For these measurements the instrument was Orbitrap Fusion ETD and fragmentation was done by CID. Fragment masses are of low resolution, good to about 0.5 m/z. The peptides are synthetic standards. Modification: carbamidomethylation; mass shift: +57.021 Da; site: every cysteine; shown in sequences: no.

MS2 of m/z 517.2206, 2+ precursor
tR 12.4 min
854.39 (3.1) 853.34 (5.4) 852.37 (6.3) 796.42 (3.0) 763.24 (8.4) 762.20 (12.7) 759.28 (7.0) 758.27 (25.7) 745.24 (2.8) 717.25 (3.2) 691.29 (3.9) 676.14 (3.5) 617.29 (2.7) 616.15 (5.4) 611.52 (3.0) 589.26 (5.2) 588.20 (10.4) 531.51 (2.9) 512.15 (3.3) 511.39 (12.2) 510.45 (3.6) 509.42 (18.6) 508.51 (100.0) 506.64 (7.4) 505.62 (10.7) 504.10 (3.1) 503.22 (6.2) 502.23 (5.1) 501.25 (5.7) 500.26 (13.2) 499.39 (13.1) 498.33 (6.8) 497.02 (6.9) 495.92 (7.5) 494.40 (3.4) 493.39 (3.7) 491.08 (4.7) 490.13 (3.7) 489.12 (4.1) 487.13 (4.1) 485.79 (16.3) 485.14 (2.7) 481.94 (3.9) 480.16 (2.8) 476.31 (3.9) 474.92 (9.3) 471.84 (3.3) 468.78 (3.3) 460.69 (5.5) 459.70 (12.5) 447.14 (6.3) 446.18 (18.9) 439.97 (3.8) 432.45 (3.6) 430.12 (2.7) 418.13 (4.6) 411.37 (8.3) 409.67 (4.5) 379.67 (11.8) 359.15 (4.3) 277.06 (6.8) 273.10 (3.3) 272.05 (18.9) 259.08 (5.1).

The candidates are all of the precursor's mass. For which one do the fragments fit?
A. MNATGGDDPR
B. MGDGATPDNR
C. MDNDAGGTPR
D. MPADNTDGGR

Pick A, MNATGGDDPR. The counts of b and y ions that match are 8 for A, 3 for B, 5 for C and 2 for D.

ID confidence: 0.95
Explained peaks: 272.05 = y2+, 418.13 = b4+, 474.92 = b5+, 485.14 = y4-NH3+, 508.51 = p-H2O++, 616.15 = y6+, 617.29 = y6+ iso1, 717.25 = y7+, 745.24 = b8-NH3+, 762.20 = b8+